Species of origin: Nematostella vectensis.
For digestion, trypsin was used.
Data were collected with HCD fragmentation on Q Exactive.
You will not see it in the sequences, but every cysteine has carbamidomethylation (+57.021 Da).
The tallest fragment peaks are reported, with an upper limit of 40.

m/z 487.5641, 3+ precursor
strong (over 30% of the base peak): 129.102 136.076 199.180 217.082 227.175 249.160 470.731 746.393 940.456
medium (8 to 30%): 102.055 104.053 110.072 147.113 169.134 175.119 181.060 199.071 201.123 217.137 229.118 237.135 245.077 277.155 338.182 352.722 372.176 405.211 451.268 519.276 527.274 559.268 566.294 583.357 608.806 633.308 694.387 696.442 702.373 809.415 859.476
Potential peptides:
#1 DEYIMDKDIYR, high, 99%
Modified residues: none
Elemental formula: C64H97N15O22S
Backbone bonds with an ion: 9 of 10
Measured neutral mass: 1459.670 Da
Order not fixed by the main ion series: D1-E2
Assignments:
E immonium: 102.06
M immonium: 104.05
Y immonium: 136.08
y1: 175.12
internal-DI-CO: 201.12
a2: 217.08
internal-DI: 229.12
b2: 245.08
internal-YI-CO: 249.16
internal-YI: 277.16
y2: 338.18
y6²⁺: 405.21
y3: 451.27
y7²⁺: 470.73
y8²⁺: 527.27
y4: 566.29
y9²⁺: 608.81
y5: 694.39
y6: 809.42
y7: 940.46